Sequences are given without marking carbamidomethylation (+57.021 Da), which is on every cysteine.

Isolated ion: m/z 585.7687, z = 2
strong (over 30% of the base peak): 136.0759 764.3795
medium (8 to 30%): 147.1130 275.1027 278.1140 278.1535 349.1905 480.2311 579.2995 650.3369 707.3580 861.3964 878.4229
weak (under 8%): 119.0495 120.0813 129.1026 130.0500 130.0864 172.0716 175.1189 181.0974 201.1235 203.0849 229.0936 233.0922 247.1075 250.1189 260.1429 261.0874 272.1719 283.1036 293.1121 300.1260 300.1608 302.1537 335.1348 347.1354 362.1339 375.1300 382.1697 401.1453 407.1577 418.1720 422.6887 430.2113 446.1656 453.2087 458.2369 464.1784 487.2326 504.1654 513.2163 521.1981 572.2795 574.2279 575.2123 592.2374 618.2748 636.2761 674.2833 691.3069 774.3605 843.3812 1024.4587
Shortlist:
1. [+42.0106]-SYNGGAVMAMK [99%]
Precursor error: +1.6 ppm | Share of listed intensity explained: 82% | Source protein: Proteasome subunit beta type-3 (PSMB3, P49720) | Organism: Homo sapiens | Observed mass: 1169.523 Da | Order not shown by the fragments: none
Annotated peaks:
ion	m/z
y1-18	129.1026
b1	130.0500
y1-17	130.0864
immonium Y	136.0759
y1	147.1130
int(NG)	172.0716
int(MA)	203.0849
int(NGG)	229.0936
int(YN-28)	250.1189
y2-18	260.1429
b2-18	275.1027
int(YN)	278.1140
y2	278.1535
b2	293.1121
int(AVM)	302.1537
int(YNG)	335.1348
y3	349.1905
b3	407.1577
b4-18	446.1656
b4	464.1784
y4	480.2311
b5	521.1981
b6-18	574.2279
b6-17	575.2123
y5	579.2995
b6	592.2374
y6	650.3369
b7-17	674.2833
b7	691.3069
y7	707.3580
y8	764.3795
y9-17	861.3964
y9	878.4229
y10-17	1024.4587

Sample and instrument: The sample was taken from Homo sapiens. The fragments were produced by HCD.